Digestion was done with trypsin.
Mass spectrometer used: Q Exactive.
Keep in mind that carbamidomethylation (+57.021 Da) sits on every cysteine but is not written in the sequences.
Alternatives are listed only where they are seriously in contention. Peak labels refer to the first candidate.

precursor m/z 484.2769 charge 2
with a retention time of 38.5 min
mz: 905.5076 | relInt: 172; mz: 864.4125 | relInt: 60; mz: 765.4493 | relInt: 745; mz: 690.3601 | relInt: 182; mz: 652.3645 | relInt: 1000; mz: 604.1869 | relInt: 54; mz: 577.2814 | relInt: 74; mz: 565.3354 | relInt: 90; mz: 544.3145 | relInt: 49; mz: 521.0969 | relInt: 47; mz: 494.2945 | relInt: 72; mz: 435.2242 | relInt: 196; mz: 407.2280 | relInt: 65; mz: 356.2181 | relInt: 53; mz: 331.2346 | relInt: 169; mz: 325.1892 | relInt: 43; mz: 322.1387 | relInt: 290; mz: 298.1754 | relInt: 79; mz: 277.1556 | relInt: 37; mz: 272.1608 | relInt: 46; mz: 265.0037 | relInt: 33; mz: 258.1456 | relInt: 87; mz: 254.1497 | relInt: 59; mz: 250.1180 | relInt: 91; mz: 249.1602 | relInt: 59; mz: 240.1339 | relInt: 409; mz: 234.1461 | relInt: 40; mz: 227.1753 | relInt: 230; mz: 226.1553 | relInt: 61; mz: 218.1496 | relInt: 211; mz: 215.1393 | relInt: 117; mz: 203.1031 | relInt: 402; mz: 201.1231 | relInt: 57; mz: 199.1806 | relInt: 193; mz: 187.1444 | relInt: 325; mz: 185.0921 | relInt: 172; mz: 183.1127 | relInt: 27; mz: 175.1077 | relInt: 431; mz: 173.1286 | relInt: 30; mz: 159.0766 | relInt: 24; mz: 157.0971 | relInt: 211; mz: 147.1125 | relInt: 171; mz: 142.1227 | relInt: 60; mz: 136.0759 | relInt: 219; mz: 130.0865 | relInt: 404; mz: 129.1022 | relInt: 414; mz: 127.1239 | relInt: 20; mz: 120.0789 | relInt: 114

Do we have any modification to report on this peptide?
No, none.

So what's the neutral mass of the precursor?
From (m/z − 1.00728) × 2 we get 966.539 Da.

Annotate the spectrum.
652.36 [y(6)] | 765.45 [y(7)] | 175.11 [a(2)] | 129.10 [y(1)-H2O] | 130.09 [y(1)-NH3] | 203.10 [b(2)] | 187.14 [int(TI-CO)] | 322.14 [int(SAY)] | 136.08 [immonium Y] | 218.15 [y(2)] | 435.22 [int(ISAY)] | 185.09 [b(2)-H2O] | 147.11 [y(1)] | 331.23 [y(3)] | 215.14 [int(TI)] | 565.34 [y(5)] | 298.18 [b(3)-H2O] | 494.29 [y(4)] | 254.15 [int(ISA-H2O)] | 249.16 [int(YI-CO)] | 201.12 [y(2)-NH3] | 272.16 [int(ISA)] | 277.16 [int(YI)] | 159.08 [int(SA)]

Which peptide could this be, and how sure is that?
TTISAYIAK - 99%